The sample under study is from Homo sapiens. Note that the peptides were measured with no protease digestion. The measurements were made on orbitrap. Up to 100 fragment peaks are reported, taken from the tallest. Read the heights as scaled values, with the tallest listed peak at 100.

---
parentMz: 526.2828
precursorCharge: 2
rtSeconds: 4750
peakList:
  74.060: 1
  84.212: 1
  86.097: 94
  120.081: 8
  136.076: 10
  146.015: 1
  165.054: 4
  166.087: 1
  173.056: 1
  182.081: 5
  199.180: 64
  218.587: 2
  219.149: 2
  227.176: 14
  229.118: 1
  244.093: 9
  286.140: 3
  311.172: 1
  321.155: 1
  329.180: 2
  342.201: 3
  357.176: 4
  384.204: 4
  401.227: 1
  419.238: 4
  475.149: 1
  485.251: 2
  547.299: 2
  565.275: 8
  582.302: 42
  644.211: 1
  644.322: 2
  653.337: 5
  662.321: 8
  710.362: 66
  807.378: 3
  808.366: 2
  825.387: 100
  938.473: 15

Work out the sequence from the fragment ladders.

The 2+ precursor ion, m/z 526.2828, has neutral mass 1050.551 Da.

From a start of water plus a proton (19.018), the y ions read from the C-terminal end:
y1 182.081: +163.063 = Y
y3 485.251: +303.170 = a gap consistent with F + R
y4 582.302: +97.051 = P
y5 653.337: +71.035 = A
y6 710.362: +57.025 = G
y7 825.387: +115.025 = D
y8 938.473: +113.086 = L/I
Subtracting the last y ion from MH+: 113.09 = L/I

b series, read from the N-terminus, starting from a proton (1.007):
b2 227.176: +226.169 = maybe L/I + L/I
b3 342.201: +115.025 = D

The steps fix LLDGAP[303.170]Y, where a mass stands for residues that they leave open. L is written for L/I.

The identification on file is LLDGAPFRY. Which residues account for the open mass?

FR weighs 303.170, for the gap of 303.170.
Total: 1050.550 Da calculated, 1050.551 Da from the precursor.

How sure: 99%
Peak identities:
86.10,imm(L/I)
120.08,imm(F)
136.08,imm(Y)
173.06,int. DG
182.08,y1
199.18,a2
227.18,b2
229.12,int. LD
244.09,int. DGA
286.14,int. LDG
321.16,y2-NH3
342.20,b3
357.18,int. LDGA
401.23,int. PFR
485.25,y3
565.28,y4-NH3
582.30,y4
653.34,y5
710.36,y6
807.38,y7-H2O
808.37,y7-NH3
825.39,y7
938.47,y8